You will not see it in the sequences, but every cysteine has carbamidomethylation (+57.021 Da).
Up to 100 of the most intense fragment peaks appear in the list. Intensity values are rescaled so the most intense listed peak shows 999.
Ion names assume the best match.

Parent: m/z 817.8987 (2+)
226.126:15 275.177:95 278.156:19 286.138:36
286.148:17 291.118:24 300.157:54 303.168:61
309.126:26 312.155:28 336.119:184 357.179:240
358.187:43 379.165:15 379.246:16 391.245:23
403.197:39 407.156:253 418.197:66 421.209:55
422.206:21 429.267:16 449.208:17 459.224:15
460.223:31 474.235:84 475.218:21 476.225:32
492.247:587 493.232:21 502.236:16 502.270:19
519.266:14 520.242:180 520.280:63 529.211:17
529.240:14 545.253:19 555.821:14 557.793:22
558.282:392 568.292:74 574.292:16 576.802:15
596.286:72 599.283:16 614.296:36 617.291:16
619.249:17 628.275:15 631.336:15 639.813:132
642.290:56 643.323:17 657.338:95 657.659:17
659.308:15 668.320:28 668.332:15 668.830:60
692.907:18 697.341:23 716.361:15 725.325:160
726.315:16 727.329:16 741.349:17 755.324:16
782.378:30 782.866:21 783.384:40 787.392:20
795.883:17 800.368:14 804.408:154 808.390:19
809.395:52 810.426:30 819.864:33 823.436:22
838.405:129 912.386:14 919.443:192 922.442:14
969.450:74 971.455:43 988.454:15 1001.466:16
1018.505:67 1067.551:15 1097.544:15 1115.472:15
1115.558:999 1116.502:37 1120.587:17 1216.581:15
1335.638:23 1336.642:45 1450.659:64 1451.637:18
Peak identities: 278.16 y2, 391.25 y3, 520.28 y4, 657.34 y5, 804.41 y6, 919.44 y7, 460.22 y7^2, 1018.51 y8, 1115.56 y9, 558.28 y9^2, 639.81 y10^2, 1335.64 y11, 668.32 y11^2, 1450.66 y12, 782.38 y13^2, 300.16 b3, 357.18 b4, 520.24 b5, 617.29 b6, 716.36 b7, 502.27 y4-H2O, 787.39 y6-NH3, 1001.47 y8-NH3, 1097.54 y9-H2O, 659.31 y11-H2O^2, 502.24 b5-H2O, 599.28 b6-H2O, 492.25 a5, 809.40 parent-NH3^2, 286.14 internal-LDG, 312.16 internal-PVD, 336.12 internal-DGY, 459.22 internal-PVDF, 475.22 internal-YPVD, 596.29 internal-PVDFH, 725.33 internal-PVDFHE
Peptide matches:
- ALDGYPVDFHELMK [very strong, 99%]
Mods: none; Formula: C75H111N17O22S; Calculated monoisotopic mass: 1633.7810 Da; Precursor error: +1.1 ppm; Matched intensity: 66%; Cleavages seen: 12 of 13; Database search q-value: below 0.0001; From protein: TPR repeat containing protein-like protein (B3G4D9); Position in protein: 70-83; Measured neutral mass: 1633.783 Da; Stretches of unproven order: M13-K14

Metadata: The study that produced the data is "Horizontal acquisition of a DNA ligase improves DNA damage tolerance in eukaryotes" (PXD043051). The sample was prepared from Adineta vaga. Experimental condition: material: whole animal soluble protein extract. Digest: trypsin. MS/MS acquired on timsTOF Pro.